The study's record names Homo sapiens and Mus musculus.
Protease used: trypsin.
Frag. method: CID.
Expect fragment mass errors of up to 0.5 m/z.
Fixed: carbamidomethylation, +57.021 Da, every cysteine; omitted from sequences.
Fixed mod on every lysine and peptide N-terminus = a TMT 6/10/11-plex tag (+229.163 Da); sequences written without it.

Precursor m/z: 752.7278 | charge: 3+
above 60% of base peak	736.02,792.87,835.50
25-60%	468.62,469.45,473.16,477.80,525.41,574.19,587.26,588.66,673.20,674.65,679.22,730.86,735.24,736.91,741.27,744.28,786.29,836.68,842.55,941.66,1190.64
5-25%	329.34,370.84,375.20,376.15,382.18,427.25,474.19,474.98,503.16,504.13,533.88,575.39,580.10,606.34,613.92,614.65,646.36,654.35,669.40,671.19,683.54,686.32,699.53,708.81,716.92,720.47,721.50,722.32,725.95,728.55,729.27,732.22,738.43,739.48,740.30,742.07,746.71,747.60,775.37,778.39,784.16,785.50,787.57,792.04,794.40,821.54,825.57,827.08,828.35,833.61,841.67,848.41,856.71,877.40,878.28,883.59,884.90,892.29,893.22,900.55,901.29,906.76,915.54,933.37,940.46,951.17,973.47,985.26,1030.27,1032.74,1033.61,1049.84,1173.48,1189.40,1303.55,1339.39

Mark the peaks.
375.20 y3; 503.16 y4; 574.19 y5; 673.20 y6; 786.29 y7; 900.55 y8; 1189.40 y10; 329.34 b1; 580.10 b3; 740.30 b4; 370.84 b4(2+); 427.25 b5(2+); 477.80 b6(2+); 614.65 b8(2+); 736.02 b10(2+); 792.87 b11(2+); 877.40 b13(2+); 941.66 b14(2+); 746.71 p-H2O(3+)

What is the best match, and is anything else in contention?
VNHCLTICENIVAQSLR
Estimated probability: 0.90

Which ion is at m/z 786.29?
The peak at m/z 786.29 is the ion y7, which here means the last 7 residues (IVAQSLR), charge 1+.

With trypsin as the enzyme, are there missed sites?
No, none.